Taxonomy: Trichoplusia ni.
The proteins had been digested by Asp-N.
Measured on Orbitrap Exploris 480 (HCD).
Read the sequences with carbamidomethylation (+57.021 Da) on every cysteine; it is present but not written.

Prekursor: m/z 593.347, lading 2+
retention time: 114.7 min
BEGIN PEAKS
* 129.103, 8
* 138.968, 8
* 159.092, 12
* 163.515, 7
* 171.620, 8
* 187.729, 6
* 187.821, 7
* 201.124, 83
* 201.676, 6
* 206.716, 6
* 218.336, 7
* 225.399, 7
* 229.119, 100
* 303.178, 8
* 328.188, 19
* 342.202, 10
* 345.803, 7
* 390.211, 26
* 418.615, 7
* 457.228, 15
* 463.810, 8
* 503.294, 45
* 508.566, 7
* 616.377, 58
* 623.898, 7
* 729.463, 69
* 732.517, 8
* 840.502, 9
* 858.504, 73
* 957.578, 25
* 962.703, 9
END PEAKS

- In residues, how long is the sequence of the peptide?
  Number of residues: 11.

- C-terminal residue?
  Alanine [A].

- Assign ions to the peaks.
  y3 +RGA 303.178, y4 +S 390.211, y5 +L 503.294, y6 +L 616.377, y7 +L 729.463, y8 +E 858.504, y9 +V 957.578, b2 +DL 229.119, b3 +V 328.188, b4 +E 457.228, y8-H2O 840.502, a2 201.124, LVE internal 342.202

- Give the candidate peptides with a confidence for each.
  * DLVELLLSRGA (99%)

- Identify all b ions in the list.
  b2, b3 and b4.

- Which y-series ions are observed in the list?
  y3, y4, y5, y6, y7, y8 and y9.

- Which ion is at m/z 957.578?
  The annotation at m/z 957.578 is y9, which stands for the last 9 residues (VELLLSRGA), charge 1+.

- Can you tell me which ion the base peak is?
  You are looking at b2 at m/z 229.119, which corresponds to the first 2 residues (DL), charge 1+.